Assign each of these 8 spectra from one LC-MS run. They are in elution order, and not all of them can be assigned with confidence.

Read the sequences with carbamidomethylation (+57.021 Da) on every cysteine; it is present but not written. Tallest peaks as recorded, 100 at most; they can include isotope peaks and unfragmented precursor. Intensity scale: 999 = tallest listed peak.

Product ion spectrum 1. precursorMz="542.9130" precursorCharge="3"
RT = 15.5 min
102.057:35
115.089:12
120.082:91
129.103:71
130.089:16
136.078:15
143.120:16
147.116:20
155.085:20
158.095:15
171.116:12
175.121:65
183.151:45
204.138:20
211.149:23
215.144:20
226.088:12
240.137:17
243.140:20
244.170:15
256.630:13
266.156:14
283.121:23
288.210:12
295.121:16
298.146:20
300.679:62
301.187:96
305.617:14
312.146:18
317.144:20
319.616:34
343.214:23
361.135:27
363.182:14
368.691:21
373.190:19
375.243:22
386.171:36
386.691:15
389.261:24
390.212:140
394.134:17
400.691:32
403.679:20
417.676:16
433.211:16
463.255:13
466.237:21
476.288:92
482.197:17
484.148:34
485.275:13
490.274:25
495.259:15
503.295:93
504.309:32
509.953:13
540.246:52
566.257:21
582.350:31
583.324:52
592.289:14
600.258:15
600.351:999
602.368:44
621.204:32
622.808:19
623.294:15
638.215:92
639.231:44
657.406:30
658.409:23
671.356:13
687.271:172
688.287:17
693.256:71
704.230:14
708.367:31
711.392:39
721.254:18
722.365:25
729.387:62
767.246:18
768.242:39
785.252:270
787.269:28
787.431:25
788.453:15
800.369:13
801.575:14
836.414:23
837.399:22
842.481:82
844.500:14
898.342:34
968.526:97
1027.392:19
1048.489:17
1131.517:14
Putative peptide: CRS(ph)PGM(ox)LEPLGSAR
Confidence: 0.99
PTMs: phosphorylation on S3 and oxidation on M6
Calculated monoisotopic mass: 1625.7055 Da
Error: +7.2 ppm
Explained intensity: 57%
Protein's organism: Mus musculus
Fragment matches: 600.351 y6, 785.252 b6, 687.271 b6-H3PO4, 390.212 y4, 503.295 y5, 638.215 b5, 842.481 y8, 175.121 y1, 729.387 y7, 300.679 y6 2+, 540.246 b5-H3PO4, 583.324 y6-NH3, 711.392 y7-H2O, 386.171 b3-H3PO4, 319.616 b5 2+, 484.148 b3, 898.342 b7, 400.691 b7-H3PO4 2+, 582.350 y6-H2O, 317.144 b2, 373.190 y4-NH3, 1027.392 b8, 721.254 b6-CH4SO, 767.246 b6-H2O, 495.259 y9 2+, 158.095 y1-NH3, 800.369 b7-H3PO4

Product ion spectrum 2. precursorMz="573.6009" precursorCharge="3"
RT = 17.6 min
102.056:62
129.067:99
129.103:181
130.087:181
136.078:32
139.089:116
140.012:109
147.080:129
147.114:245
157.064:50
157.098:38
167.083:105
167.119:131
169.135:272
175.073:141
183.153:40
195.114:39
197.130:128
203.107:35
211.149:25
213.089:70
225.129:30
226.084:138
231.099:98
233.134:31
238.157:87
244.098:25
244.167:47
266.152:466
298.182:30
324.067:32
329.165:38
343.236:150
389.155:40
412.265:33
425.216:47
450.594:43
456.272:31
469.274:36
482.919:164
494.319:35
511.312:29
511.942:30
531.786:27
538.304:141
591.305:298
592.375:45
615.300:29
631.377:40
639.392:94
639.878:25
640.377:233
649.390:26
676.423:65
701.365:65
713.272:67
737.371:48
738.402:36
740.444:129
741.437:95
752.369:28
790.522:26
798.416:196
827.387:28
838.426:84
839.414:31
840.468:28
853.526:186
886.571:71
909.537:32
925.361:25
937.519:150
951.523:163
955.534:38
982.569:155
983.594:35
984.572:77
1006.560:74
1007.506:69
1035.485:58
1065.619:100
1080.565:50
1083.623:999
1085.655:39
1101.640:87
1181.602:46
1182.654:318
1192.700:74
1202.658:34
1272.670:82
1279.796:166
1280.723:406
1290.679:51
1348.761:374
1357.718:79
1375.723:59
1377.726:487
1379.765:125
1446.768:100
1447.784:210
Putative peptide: SSS(ph)PVTELTARS(ph)PVK
Confidence: 0.90
PTMs: phosphorylation on S3 and phosphorylation on S12
Calculated monoisotopic mass: 1717.7689 Da
Error: +7.0 ppm
Explained intensity: 35%
Protein's organism: Mus musculus
Fragment matches: 1083.623 y10-H3PO4, 1377.726 y12, 591.305 y10 2+, 147.114 y1, 640.377 y12-H3PO4 2+, 853.526 y8-H3PO4, 130.087 y1-NH3, 129.103 y1-H2O, 982.569 y9-H3PO4, 343.236 y3, 175.073 b2, 740.444 y7-H3PO4, 147.080 a2, 838.426 y7, 102.056 immonium E, 157.064 b2-H2O, 737.371 y6, 1181.602 y10

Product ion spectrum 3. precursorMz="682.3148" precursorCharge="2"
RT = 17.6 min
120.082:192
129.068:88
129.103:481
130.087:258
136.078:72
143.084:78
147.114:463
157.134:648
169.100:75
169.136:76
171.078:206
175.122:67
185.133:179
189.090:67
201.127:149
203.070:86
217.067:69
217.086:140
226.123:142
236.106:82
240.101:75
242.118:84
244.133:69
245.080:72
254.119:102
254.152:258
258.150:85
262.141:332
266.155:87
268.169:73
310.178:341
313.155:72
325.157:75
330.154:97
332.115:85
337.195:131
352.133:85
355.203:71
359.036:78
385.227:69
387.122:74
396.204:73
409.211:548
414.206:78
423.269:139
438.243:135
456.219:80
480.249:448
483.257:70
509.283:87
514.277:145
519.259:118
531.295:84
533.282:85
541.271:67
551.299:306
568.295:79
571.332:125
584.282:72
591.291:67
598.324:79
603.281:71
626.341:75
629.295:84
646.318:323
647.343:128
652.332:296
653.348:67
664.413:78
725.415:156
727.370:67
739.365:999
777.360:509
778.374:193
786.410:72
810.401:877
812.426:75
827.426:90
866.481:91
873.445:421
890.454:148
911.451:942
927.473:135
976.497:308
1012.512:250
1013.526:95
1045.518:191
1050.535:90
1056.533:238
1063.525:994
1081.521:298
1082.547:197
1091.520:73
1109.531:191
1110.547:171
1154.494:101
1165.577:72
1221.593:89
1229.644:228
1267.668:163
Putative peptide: ALS(ph)TTASTAAFDK
Confidence: 0.99
PTMs: phosphorylation on S3
Calculated monoisotopic mass: 1362.6068 Da
Error: +6.0 ppm
Explained intensity: 43%
Protein's organism: Mus musculus
Fragment matches: 739.365 y7, 911.451 y9, 810.401 y8, 157.134 a2, 409.211 y3, 129.103 y1-H2O, 147.114 y1, 480.249 y4, 262.141 y2, 1081.521 y11-H3PO4, 652.332 y6, 254.152 b3-H3PO4, 130.087 y1-NH3, 1012.512 y10, 120.082 immonium F, 185.133 b2, 352.133 b3, 533.282 y5-H2O, 786.410 b9-H3PO4, 355.203 b4-H3PO4, 244.133 y2-H2O, 541.271 y11-H3PO4 2+

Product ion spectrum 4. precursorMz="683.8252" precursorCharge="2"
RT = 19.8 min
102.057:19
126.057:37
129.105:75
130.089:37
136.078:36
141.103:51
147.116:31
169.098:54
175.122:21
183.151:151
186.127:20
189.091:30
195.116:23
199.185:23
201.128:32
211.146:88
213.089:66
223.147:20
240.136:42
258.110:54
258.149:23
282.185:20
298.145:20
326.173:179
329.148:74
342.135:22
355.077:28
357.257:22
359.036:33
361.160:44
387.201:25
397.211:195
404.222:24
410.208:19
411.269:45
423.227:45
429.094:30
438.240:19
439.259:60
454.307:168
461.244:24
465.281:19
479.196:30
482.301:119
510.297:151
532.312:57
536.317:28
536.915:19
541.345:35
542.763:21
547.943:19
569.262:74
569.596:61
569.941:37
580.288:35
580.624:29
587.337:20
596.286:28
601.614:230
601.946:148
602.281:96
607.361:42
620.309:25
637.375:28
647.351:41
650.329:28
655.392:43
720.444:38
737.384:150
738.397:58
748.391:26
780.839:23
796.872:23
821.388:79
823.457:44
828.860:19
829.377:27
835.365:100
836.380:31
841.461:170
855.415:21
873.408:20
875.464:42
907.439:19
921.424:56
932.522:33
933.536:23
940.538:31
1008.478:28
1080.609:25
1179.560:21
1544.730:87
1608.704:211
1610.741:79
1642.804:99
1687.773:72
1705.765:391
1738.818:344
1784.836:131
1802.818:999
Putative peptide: TSS(ph)AVWNSPPLK
Confidence: 0.85
PTMs: phosphorylation on S3
Calculated monoisotopic mass: 1365.6330 Da
Error: +2.1 ppm
Explained intensity: 12%
Protein's organism: Mus musculus
Fragment matches: 841.461 y7, 454.307 y4, 129.105 y1-H2O, 329.148 b4-H3PO4, 258.110 b3-H3PO4, 823.457 y7-H2O, 655.392 y6, 130.089 y1-NH3, 541.345 y5, 940.538 y8, 147.116 y1, 189.091 b2, 637.375 y6-H2O, 1080.609 y10-H3PO4, 357.257 y3
Apparently also in the isolation window: APLDIPIPDPPPKDDEM(ox)ETDKQEK, charge 4, m/z 684.33; its peaks: 169.098 b2, 282.185 b3, 404.222 y3, 510.297 b5, 647.351 y5, 720.444 b7, 748.391 y6, 932.522 b9

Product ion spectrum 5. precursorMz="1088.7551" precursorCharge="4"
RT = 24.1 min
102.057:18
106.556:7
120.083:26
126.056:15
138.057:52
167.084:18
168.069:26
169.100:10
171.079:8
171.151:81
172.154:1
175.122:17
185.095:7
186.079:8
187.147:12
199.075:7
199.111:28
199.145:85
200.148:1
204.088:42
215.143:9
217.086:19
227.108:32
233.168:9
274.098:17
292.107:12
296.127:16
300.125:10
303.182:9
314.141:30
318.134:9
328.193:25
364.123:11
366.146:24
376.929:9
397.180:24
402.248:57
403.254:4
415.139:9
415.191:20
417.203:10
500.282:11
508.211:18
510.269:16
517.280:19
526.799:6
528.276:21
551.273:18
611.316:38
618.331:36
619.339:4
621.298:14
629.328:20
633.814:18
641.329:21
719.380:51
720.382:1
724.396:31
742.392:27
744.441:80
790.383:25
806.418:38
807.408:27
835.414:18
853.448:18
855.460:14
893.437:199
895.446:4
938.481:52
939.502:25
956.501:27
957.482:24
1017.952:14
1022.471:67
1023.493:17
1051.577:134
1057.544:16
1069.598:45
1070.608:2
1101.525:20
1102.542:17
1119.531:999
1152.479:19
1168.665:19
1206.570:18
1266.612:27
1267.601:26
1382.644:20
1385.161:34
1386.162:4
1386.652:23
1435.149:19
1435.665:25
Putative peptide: VVEPSETLTIVSETPTEVHPEPS(ph)PSTM(ox)DFPESSTTDVQR
Confidence: 0.50
Alternatives: VVEPSETLTIVSET(ph)PTEVHPEPSPSTM(ox)DFPESSTTDVQR - 0.15; VVEPSETLTIVSETPTEVHPEPSPS(ph)TM(ox)DFPESSTTDVQR - 0.10; VVEPSETLTIVSETPTEVHPEPSPST(ph)M(ox)DFPESSTTDVQR - 0.05
Fragment matches (best match): 1119.531 y10, 893.437 y8, 1051.577 b10-H2O, 199.145 b2, 171.151 a2, 1022.471 y9, 402.248 y3, 938.481 b9-H2O, 719.380 y6, 1069.598 b10, 806.418 y7, 618.331 y5, 1385.161 y25-H3PO4 2+, 227.108 int(EP), 314.141 int(EPS), 199.111 int(TP), 1266.612 y11, 956.501 b9, 120.083 immonium F, 328.193 b3, 641.329 b6, 528.276 int(PSETL), 415.191 int(PSET), 1101.525 y10-H2O, 517.280 y4, 1152.479 y20 2+, 1168.665 b11, 217.086 int(SE), 551.273 y10-H2O 2+, 167.084 int(PS-H2O), 102.057 immonium E, 633.814 y11 2+, 175.122 y1, 296.127 int(EPS-H2O), 855.460 b8, 187.147 int(TL-CO), 364.123 int(TM(ox)D), 417.203 int(VSET), 300.125 int(SET-H2O), 318.134 int(SET), 215.143 int(TL), 303.182 y2, 199.075 int(SE-H2O), 185.095 int(PS), 403.254 y3 13C, 619.339 y5 13C, 1070.608 b10 13C, 720.382 y6 13C, 200.148 b2 13C, 172.154 a2 13C

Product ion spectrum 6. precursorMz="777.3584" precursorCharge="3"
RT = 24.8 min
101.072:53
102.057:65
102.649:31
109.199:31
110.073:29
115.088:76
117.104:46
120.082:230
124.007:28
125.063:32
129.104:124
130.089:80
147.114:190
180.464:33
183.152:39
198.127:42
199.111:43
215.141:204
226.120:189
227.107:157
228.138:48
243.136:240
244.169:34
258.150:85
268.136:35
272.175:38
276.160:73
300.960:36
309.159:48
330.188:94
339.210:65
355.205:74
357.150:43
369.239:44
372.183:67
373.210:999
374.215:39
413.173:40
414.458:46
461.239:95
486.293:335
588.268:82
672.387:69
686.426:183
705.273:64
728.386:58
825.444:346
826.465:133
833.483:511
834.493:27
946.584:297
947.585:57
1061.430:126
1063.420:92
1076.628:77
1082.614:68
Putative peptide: IEEAM(ox)DGSET(ph)PQLFTVLPEK
Confidence: 0.75
Alternatives: IEEAM(ox)DGS(ph)ETPQLFTVLPEK - 0.15
Protein's organism: Mus musculus
Fragment matches (best match): 373.210 y3, 833.483 y7, 486.293 y4, 946.584 y8, 243.136 b2, 120.082 immonium F, 215.141 a2, 147.114 y1, 226.120 int(PQ), 686.426 y6, 1061.430 b10-H3PO4, 129.104 y1-H2O, 258.150 y2-H2O, 130.089 y1-NH3, 355.205 y3-H2O, 276.160 y2, 372.183 b3, 102.057 immonium E, 705.273 b6, 947.585 y8 13C, 101.072 immonium Q, 198.127 int(PQ-CO), 374.215 y3 13C, 834.493 y7 13C

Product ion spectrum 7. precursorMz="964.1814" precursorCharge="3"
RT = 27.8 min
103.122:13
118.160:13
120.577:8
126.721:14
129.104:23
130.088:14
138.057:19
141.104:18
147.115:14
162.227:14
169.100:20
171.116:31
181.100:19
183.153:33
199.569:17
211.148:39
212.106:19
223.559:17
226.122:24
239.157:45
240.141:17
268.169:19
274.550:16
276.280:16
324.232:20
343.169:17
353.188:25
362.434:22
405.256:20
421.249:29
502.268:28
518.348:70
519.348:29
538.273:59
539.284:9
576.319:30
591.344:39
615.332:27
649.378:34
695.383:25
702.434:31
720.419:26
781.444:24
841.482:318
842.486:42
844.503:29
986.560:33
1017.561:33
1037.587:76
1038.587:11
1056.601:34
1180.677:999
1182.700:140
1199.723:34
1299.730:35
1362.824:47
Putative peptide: AVTPPM(ox)PLLTPAT(ph)PGGLPPAAAVAAAAATAK
Confidence: 0.55
Fragment matches: 1180.677 y14, 1037.587 b10, 211.148 int(PL), 183.153 int(PL-CO), 171.116 b2, 844.503 y10, 129.104 y1-H2O, 169.100 int(PA), 324.232 int(PLL), 212.106 int(PGG), 268.169 int(GLP), 141.104 int(PA-CO), 147.115 y1, 130.088 y1-NH3, 1038.587 b10 13C

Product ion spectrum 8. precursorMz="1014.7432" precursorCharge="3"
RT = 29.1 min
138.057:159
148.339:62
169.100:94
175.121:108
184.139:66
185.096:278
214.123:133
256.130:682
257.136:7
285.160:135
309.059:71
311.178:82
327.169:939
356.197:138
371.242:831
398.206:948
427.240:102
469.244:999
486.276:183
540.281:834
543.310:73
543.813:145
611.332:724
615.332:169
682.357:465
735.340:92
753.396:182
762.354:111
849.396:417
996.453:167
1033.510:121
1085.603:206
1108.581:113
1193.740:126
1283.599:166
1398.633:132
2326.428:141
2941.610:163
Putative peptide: AAAAAAAAAAAAGDSDSWDADT(ph)FS(ph)MEDPVR
Confidence: 0.50
Fragment matches: 469.244 y4-NH3, 371.242 y3, 486.276 y4, 356.197 b5, 285.160 b4, 214.123 b3, 175.121 y1, 427.240 b6

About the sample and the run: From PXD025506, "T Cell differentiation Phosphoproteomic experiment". The analysed material came from Mus musculus. The study asks how T cell receptor, TGF-beta receptor and IL-6 receptor signals combine to shape early kinase signalling during regulatory T cell versus Th17 induction. D10.G4.1 mouse CD4+ T cells were left unactivated or stimulated for 10 min with combinations of CD3/CD28 beads, TGF-beta1 and IL-6 (four biological replicates), and phosphopeptides were quantified label-free. Sample details: strain: D10.G4.1 T cell line; material: CD4+ T cells; time: 10 min; medium: RPMI 1640 with 10% fetal bovine serum and IL-2; extract: Fe-NTA phosphopeptide enrichment of tryptic digest. Digestion was done with trypsin. MS/MS acquired on Q Exactive HF.